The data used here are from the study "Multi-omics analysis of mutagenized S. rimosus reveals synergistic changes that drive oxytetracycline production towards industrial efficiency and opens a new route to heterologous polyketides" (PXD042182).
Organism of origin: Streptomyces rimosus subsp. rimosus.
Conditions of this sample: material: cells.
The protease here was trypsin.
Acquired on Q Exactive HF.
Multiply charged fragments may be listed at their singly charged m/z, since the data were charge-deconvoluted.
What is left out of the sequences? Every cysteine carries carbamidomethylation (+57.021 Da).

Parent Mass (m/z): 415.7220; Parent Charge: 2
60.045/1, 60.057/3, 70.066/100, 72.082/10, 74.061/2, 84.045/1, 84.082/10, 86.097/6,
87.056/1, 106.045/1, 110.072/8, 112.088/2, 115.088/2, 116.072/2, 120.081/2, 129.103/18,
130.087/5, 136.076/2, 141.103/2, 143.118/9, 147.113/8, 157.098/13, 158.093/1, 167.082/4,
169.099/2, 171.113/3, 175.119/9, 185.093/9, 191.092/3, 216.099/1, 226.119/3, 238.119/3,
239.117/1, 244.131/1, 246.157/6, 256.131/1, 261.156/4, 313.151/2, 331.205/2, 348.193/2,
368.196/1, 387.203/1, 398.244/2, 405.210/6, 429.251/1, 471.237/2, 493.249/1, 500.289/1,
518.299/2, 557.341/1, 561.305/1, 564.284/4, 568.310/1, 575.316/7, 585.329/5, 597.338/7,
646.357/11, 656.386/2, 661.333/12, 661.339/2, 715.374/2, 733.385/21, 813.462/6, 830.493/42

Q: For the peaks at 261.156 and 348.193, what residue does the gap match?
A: The gap comes to 87.037. The residue that fits is serine (S), residue mass 87.032.

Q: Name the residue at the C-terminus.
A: Lysine [K].

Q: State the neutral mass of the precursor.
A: The m/z less the proton mass (1.00728), all multiplied by 2, is 829.429 Da.

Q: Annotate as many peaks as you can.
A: 147.113 is y1+, 261.156 is y2+, 348.193 is y3+, 405.210 is y4+, 518.299 is y5+, 575.316 is y6+, 646.357 is y7+, 733.385 is y8+, 185.093 is b2+, 256.131 is b3+, 313.151 is b4+, 129.103 is y1-H2O+, 130.087 is y1-NH3+, 244.131 is y2-NH3+, 387.203 is y4-H2O+, 500.289 is y5-H2O+, 715.374 is y8-H2O+, 167.082 is b2-H2O+, 238.119 is b3-H2O+, 157.098 is a2+, 143.118 is internal GL-CO, 171.113 is internal GL, 216.099 is internal SAG, 60.045 is imm S, 70.066 is imm P, 84.082 is imm K-NH3, 86.097 is imm L/I, 87.056 is imm N

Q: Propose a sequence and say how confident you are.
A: PSAGLGSNK
Reliability: almost certain

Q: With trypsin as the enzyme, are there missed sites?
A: No missed cleavages.